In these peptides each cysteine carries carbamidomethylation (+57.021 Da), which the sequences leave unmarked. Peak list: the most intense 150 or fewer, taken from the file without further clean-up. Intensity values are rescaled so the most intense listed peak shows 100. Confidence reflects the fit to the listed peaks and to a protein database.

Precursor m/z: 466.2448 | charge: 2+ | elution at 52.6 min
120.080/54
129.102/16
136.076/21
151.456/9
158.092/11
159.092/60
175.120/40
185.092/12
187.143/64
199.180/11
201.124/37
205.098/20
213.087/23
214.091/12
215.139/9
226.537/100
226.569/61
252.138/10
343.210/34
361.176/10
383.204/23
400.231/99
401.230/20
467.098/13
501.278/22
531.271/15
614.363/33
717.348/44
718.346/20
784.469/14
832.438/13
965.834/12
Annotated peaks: 175.120 y1 +R, 400.231 y4 +PGA, 531.271 y5 +M, 717.348 y6 +W, 215.139 b2 +TL, 158.092 y1-NH3, 383.204 b3-H2O, 187.143 a2, 159.092 immonium W, 401.230 y4 M+1, 718.346 y6 M+1
Shortlist:
1) TLWMPGAR - very strong
Molecular formula: C42H66N12O10S; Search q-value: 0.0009; Protein match: Mannosyltransferase (FOMPIDRAFT_143114, S8EAA4); Location: 644-651; Observed mass: 930.475 Da

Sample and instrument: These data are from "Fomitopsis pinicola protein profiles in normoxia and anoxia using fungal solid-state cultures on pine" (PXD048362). Sample species: Fomitopsis pinicola. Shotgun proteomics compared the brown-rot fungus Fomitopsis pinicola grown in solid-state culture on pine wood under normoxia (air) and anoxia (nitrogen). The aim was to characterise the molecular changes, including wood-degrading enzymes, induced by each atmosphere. Peptides were produced with trypsin as the protease. Measurements were performed with Orbitrap Exploris 480 as the instrument.